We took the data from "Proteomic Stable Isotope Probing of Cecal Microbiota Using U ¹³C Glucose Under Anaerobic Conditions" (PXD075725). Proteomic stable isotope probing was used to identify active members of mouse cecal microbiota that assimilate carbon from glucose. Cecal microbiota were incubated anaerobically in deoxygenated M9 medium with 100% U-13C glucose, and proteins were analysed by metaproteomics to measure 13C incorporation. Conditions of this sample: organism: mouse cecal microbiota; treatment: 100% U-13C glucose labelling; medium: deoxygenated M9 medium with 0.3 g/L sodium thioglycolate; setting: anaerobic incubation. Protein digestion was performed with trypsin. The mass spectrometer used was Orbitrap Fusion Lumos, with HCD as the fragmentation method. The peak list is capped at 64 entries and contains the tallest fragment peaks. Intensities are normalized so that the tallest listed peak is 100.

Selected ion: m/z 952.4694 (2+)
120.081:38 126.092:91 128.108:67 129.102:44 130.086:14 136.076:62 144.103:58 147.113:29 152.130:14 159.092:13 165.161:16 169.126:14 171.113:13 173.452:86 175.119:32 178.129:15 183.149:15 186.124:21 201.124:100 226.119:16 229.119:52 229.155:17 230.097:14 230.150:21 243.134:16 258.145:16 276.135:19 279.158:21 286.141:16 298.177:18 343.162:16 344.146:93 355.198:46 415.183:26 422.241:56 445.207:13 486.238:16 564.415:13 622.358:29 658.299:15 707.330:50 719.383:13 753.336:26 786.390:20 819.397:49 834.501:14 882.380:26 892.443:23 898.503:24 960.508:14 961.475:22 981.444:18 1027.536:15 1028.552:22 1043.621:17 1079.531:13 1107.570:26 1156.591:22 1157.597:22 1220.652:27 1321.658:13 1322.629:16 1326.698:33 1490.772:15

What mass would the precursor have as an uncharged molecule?
Take the m/z, subtract 1.00728, multiply what remains by 2, and you get 1902.924 Da.

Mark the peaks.
147.11 y1, 422.24 y3, 622.36 y5, 898.50 y7, 1156.59 y9, 1326.70 y11, 229.12 b2, 344.15 b3, 415.18 b4, 129.10 y1-H2O, 130.09 y1-NH3, 258.15 y2-NH3, 201.12 a2, 120.08 immonium F, 136.08 immonium Y, 1157.60 y9 isotope

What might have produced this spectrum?
DLDAYGLEEYLSIFQK
Estimated confidence: high, 99%
Competing matches: none in contention

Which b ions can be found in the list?
b2, b3 and b4.

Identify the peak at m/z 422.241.
That's y3 at m/z 422.241, in other words the last 3 residues (FQK), charge 1+.

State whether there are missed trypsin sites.
The peptide contains none.